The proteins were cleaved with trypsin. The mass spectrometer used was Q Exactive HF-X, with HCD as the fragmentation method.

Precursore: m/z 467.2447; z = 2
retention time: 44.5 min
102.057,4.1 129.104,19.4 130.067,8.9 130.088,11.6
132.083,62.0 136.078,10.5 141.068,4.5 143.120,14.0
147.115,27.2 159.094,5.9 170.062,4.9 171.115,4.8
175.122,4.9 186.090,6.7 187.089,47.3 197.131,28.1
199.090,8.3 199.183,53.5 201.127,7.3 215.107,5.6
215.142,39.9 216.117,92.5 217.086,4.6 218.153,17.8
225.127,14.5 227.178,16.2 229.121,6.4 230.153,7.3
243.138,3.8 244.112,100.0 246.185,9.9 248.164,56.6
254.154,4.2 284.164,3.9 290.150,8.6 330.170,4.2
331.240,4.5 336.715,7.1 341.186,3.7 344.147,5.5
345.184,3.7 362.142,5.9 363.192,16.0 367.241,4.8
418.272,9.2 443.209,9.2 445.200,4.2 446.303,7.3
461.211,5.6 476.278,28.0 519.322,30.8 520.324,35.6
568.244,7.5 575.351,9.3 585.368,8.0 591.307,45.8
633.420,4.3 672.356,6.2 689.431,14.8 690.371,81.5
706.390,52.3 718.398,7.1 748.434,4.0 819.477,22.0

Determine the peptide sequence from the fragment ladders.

From precursor m/z 467.2447 and charge 2+, the neutral mass comes to 932.475 Da.

y ions read from the C-terminal end; the starting point is water plus a proton (19.018):
y1 147.115: +128.097 = K
y2 248.164: +101.049 = T
y3 363.192: +115.028 = D
y4 476.278: +113.086 = L/I
y5 591.307: +115.029 = D
y6 690.371: +99.064 = V
From the last y ion to the whole peptide (MH+): 243.11 = tentatively D + K, or G + W, order unknown

Reading, N- to C-terminus: [243.11]VDLDTK (unresolved stretches are given as masses). Mass does not tell L from I, so L stands for either.

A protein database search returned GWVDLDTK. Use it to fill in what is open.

243.11 Da is GW, whose residues add up to 243.101.
Peptide mass: 932.460 Da (calculated).

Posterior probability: 99%
Peak identities: {"y(1)-18": 129.104, "y(1)-17": 130.088, "y(1)": 147.115, "W immonium": 159.094, "int. DL-28": 201.127, "int. VD": 215.107, "a(2)": 216.117, "int. DT": 217.086, "int. DL": 229.121, "y(2)-18": 230.153, "b(2)": 244.112, "y(2)": 248.164, "int. LDT": 330.170, "y(3)-18": 345.184, "y(3)": 363.192, "int. DLDT": 445.200, "y(4)": 476.278, "y(5)": 591.307, "y(6)": 690.371}
Likely co-fragmented peptide: ELGLTSIAK, 2+, precursor 466.28. Ions: y(2) 218.153, b(2) 243.138, y(3) 331.240, y(4) 418.272, y(5) 519.322, y(7) 689.431